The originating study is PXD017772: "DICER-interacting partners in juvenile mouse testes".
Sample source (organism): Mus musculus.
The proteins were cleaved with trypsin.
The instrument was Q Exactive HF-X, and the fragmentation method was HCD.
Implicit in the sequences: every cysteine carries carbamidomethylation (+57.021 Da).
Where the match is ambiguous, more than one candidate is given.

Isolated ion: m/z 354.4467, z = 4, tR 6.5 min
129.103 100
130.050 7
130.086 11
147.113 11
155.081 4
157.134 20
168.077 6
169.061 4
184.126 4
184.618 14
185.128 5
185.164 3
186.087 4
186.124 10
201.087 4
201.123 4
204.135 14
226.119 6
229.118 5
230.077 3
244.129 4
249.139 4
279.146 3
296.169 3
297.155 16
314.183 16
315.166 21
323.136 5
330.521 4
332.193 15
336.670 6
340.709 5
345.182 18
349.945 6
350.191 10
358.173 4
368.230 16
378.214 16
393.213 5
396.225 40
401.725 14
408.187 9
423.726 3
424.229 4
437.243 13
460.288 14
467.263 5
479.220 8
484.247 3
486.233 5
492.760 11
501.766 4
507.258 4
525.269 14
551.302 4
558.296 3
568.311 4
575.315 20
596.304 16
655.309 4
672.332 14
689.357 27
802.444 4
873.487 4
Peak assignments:
m/z 147.11: y1 +K
m/z 204.14: y2 +G
m/z 332.19: y3 +Q
m/z 460.29: y4 +K
m/z 575.32: y5 +D
m/z 689.36: y6 +N
m/z 345.18: y6²⁺
m/z 802.44: y7 +L
m/z 401.73: y7²⁺
m/z 873.49: y8 +A
m/z 437.24: y8²⁺
m/z 501.77: y9²⁺ +E
m/z 551.30: y10²⁺ +V
m/z 186.09: b2 +QG
m/z 314.18: b3 +K
m/z 129.10: y1-H2O
m/z 130.09: y1-NH3
m/z 186.12: y2-H2O
m/z 315.17: y3-NH3
m/z 672.33: y6-NH3
m/z 336.67: y6-NH3²⁺
m/z 393.21: y7-NH3²⁺
m/z 492.76: y9-H2O²⁺
m/z 168.08: b2-H2O
m/z 169.06: b2-NH3
m/z 296.17: b3-H2O
m/z 297.16: b3-NH3
m/z 396.23: b4-NH3
m/z 525.27: b5-NH3
m/z 596.30: b6-NH3
m/z 349.95: precursor-H2O⁴⁺
m/z 350.19: precursor-NH3⁴⁺
m/z 157.13: internal AL-CO
m/z 185.13: internal AL
m/z 201.09: internal EA
m/z 201.12: internal VE-CO
m/z 229.12: internal VE
m/z 230.08: internal ND
m/z 244.13: internal DK
m/z 358.17: internal NDK
m/z 486.23: internal NDKQ
Interpretation: QGKVEALNDKQGK
Assignment confidence: very high, 99%
Modified residues: none | Monoisotopic mass: 1413.7576 Da | Mass error: +0.1 ppm | Intensity explained: 79% | Cleavages seen: 11 of 12 | Protein match: NK-tumor recognition protein (Nktr, P30415) | Protein positions: 825-837 | Neutral mass: 1413.758 Da | Order not shown by the fragments: Q1-G2